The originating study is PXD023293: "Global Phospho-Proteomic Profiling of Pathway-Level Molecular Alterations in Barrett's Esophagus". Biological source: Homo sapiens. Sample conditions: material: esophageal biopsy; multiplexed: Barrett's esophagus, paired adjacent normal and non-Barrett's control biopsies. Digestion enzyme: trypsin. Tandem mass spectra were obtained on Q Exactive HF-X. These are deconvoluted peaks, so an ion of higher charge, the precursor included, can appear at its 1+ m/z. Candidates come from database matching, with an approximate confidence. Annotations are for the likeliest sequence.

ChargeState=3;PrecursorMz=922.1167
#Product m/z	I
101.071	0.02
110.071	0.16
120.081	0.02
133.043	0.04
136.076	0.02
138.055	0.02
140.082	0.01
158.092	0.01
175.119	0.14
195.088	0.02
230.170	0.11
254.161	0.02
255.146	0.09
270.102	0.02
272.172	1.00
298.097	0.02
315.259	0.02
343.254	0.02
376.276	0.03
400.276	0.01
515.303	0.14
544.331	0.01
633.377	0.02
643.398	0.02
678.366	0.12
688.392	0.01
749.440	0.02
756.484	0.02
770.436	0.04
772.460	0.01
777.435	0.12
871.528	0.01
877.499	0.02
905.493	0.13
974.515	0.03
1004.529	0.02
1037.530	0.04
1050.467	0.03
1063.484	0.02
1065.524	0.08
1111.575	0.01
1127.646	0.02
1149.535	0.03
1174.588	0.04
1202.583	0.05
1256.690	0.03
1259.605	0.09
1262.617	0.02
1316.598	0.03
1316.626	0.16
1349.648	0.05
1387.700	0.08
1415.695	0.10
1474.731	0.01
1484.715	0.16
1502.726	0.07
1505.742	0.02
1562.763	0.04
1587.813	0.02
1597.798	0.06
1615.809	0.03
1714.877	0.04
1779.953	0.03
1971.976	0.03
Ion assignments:
175.119 → y1 +R
272.172 → y2 +P
1050.467 → y8
1149.535 → y9 +V
1262.617 → y10 +L
1349.648 → y11 +S
1505.742 → y13 +GV
1562.763 → y14 +G
343.254 → b1 +(tmt)-I
400.276 → b2 +G
515.303 → b3 +D
678.366 → b4 +Y
777.435 → b5 +V
905.493 → b6 +Q
1065.524 → b7 +C(cam)
1202.583 → b8 +H
1259.605 → b9 +G
1316.626 → b10 +G
1415.695 → b11 +V
1502.726 → b12 +S
1615.809 → b13 +L
1714.877 → b14 +V
1971.976 → b16 +EQ
158.092 → y1-NH3
254.161 → y2-H2O
255.146 → y2-NH3
1484.715 → b12-H2O
1597.798 → b13-H2O
315.259 → a1
749.440 → a5
877.499 → a6
1037.530 → a7
1174.588 → a8
1387.700 → a11
1474.731 → a12
1587.813 → a13
195.088 → internal-HG
270.102 → internal-C(cam)H-CO
298.097 → internal-C(cam)H
101.071 → imm(Q)
110.071 → imm(H)
120.081 → imm(F)
133.043 → imm(C(cam))
136.076 → imm(Y)
230.170 → cleaved tag
Sequences that fit:
- (tmt)-IGDYVQC(cam)HGGVSLVEQMFQDPR [0.99]
Theoretical neutral mass: 2763.3312 Da
Error: -1.0 ppm
Bonds covered: 17 of 21
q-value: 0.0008
Organism: Homo sapiens
Measured neutral mass: 2763.328 Da
Order taken from the database: E15-Q16, M17-D20